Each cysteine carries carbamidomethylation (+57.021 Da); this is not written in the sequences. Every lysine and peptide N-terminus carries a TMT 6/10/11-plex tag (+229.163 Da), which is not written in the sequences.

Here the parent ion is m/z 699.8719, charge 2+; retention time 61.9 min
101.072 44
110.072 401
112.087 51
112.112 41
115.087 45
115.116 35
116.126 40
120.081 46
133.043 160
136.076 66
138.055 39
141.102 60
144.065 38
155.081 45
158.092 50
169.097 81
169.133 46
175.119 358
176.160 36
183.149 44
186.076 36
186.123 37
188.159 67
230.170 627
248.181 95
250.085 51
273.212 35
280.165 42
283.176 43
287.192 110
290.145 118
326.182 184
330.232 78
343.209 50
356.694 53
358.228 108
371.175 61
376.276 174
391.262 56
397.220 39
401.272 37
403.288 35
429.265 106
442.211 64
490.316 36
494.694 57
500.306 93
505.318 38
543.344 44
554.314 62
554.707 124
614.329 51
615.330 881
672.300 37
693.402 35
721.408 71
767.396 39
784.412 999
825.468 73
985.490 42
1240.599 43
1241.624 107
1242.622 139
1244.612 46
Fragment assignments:
ion	m/z
y1 +R	175.119
y3 +PA	343.209
y7	784.412
b1 +G	287.192
b2 +A	358.228
b3 +A	429.265
b4 +A	500.306
b5 +D	615.330
b7 +PL	825.468
b8 +C	985.490
y1-NH3	158.092
y3-NH3	326.182
y4-NH3	397.220
a2	330.232
a3	401.272
int. AP-CO	141.102
int. AP	169.097
int. PLC	371.175
int. PLCA	442.211
imm(R-NH3)	112.087
imm(C(cam))	133.043
cleaved tag	230.170
Call: GAAADPLCAPAR (99%)
Chemical formula: C56[13C]4H100N17[15N]O18S | Error: +0.3 ppm | Matched intensity: 61% | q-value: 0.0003 | Taxon: Canis lupus | Observed mass: 1397.729 Da

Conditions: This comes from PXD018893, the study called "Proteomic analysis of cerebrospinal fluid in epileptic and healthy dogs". Organism: Canis lupus familiaris. Sample details: material: cerebrospinal fluid. Proteolysis: trypsin. Instrument for these spectra: Q Exactive Plus.